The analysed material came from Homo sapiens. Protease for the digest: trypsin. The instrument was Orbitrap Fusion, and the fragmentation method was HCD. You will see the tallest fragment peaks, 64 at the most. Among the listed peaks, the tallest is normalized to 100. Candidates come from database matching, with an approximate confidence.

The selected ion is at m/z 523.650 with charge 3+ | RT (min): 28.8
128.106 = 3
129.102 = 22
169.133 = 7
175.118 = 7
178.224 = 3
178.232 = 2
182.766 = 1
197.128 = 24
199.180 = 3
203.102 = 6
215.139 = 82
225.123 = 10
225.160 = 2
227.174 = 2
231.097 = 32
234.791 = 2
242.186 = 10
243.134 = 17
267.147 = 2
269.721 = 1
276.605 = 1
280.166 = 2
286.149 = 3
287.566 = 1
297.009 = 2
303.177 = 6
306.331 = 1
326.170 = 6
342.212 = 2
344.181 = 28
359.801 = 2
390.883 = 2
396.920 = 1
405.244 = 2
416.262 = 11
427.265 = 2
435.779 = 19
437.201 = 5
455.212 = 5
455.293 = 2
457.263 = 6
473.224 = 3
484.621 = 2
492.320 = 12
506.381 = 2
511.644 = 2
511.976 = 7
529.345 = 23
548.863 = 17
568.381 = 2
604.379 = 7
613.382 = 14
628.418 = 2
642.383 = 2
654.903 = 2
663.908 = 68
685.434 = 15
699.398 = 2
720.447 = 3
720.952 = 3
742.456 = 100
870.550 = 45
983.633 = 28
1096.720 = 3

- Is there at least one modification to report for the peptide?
  Yes (acetylation on the N-terminus).

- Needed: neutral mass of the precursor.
  Mass (neutral) 1567.928 Da, computed as (m/z − 1.00728) × 3.

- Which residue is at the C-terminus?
  Arginine, i.e. R.

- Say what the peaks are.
  y1 +R = 175.118, y2 +Q = 303.177, y3 +I = 416.262, y4 +L = 529.345, y5 +V = 628.418, y6 +G = 685.434, y7 +G = 742.456, y8 +K = 870.550, y8++ = 435.779, y9 +L = 983.633, y9++ = 492.320, y10 +I = 1096.720, y10++ = 548.863, y11++ +E = 613.382, y12++ +T = 663.908, y13++ +L = 720.447, b2 +[Acetyl]-SL = 243.134, b3 +T = 344.181, b4 +E = 473.224, b6 +IL = 699.398, y2-NH3 = 286.149, y8-NH3++ = 427.265, y11-H2O++ = 604.379, y12-H2O++ = 654.903, b2-H2O = 225.123, b3-H2O = 326.170, b4-H2O = 455.212, b7-H2O++ = 405.244, a2 = 215.139, int(IL-CO) = 199.180, int(TE-CO) = 203.102, int(IL) = 227.174, int(TE) = 231.097, int(LK) = 242.186, int(KGGV) = 342.212, int(LTEI) = 457.263, y13++ isotope = 720.952

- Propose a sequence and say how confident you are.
  [Acetyl]-SLTEILKGGVLIQR 0.85